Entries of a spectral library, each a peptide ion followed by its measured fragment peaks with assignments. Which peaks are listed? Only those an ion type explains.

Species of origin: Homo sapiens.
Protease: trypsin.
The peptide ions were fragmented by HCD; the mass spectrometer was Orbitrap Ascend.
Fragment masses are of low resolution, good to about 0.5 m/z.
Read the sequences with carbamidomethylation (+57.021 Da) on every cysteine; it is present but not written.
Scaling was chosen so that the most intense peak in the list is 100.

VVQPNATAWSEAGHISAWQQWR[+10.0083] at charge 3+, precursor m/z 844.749
(171.12,27%) "a2"
(185.10,7%) "y1"
(199.09,29%) "b2"
(327.21,18%) "b3"
(499.23,10%) "y3"
(627.37,8%) "y4"
(753.44,8%) "a8"
(783.44,12%) "y13 2+"
(813.43,20%) "y5"
(876.57,22%) "y14 2+"
(884.51,9%) "y6"
(911.90,21%) "y15 2+"
(962.60,18%) "y16 2+"
(971.49,54%) "y7"
(972.49,7%) "y7 M+1"
(997.81,7%) "y17 2+"
(1054.99,18%) "y18 2+"
(1084.56,31%) "y8"
(1103.63,100%) "y19 2+"
(1278.66,24%) "y10"
(1349.64,15%) "y11"
(1478.68,14%) "y12"
(1565.75,30%) "y13"
(1751.82,12%) "y14"
ID confidence: 99%

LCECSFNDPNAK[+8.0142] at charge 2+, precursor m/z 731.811
(226.01,13%) "y2"
(274.10,34%) "b2"
(403.14,14%) "b3"
(437.22,100%) "y4"
(666.34,32%) "y6"
(813.40,19%) "y7"
(900.33,42%) "y8"
(1060.42,19%) "y9"
(1189.49,44%) "y10"
ID confidence: 99%